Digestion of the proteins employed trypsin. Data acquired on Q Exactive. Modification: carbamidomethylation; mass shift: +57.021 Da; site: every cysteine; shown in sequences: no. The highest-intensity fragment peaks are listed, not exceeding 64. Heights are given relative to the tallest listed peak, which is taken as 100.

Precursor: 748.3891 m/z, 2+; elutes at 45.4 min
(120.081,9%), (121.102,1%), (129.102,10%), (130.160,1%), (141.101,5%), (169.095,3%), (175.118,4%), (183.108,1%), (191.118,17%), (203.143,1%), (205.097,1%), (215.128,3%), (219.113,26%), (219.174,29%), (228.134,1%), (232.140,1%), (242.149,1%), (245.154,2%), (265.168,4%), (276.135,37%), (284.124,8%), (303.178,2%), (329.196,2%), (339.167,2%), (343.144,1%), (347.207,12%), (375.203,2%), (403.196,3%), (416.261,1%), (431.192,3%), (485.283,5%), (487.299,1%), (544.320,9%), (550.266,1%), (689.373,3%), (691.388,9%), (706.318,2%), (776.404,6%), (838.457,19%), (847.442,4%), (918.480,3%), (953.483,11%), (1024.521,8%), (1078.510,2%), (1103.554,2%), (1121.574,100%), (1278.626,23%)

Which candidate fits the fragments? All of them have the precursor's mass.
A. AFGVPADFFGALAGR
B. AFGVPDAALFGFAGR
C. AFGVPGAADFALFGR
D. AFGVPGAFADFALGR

The answer is AFGVPADFFGALAGR, option A. How many b and y ions match? 14 for A, 9 for B, 7 for C and 8 for D.

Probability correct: 99%
Identified fragments:
120.081: immonium F
141.101: internal PA-CO
169.095: internal PA
175.118: y1
191.118: a2
205.097: internal FG
219.113: b2
232.140: y2
242.149: internal GAL
276.135: b3
284.124: internal PAD
303.178: y3
347.207: a4
375.203: b4
416.261: y4
431.192: internal PADF
487.299: y5
544.320: y6
691.388: y7
838.457: y8
953.483: y9
1024.521: y10
1103.554: y11-H2O
1121.574: y11